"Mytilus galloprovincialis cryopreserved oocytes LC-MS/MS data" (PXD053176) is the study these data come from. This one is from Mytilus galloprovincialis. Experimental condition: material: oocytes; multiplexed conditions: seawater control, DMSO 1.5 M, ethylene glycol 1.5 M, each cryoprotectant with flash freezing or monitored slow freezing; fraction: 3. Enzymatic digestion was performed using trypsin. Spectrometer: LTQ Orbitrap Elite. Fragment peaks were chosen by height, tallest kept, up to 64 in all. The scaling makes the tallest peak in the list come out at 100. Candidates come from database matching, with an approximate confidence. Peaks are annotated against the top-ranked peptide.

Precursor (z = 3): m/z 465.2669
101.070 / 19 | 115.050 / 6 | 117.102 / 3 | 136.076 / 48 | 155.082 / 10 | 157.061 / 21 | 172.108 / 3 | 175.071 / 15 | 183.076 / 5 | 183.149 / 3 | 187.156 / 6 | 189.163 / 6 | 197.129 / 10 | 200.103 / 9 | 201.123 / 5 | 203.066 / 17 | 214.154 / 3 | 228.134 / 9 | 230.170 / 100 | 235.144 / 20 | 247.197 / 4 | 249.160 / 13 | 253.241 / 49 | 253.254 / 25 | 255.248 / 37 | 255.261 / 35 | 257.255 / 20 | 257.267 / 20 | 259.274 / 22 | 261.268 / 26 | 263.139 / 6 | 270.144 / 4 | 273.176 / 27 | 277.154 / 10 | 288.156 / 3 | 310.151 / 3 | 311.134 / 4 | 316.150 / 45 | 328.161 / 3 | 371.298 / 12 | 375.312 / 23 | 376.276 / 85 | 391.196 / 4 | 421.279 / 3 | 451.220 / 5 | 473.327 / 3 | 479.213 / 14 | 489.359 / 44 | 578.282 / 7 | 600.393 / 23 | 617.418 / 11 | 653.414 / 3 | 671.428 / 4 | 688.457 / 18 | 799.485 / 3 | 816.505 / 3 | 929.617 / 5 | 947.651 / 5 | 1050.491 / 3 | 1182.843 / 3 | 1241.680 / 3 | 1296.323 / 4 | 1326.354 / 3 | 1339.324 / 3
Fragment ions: 101.070 is imm(Q), 136.076 is imm(Y), 175.071 is a2, 203.066 is b2, 230.170 is intact tag, 288.156 is a3, 316.150 is b3, 328.161 is internal QAQ, 376.276 is y1, 391.196 is internal YVQ, 451.220 is a4, 479.213 is b4, 489.359 is y2, 578.282 is b5, 600.393 is y3-NH3, 617.418 is y3, 671.428 is y4-NH3, 688.457 is y4, 799.485 is y5-NH3
Possible identities:
1. SDLYVQAQIK[TMT6plex] | 0.99
Modified residues: a TMT 6/10/11-plex tag on K10
Cleavages seen: 8 of 9
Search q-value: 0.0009
Order not fixed by the main ion series: S1-D2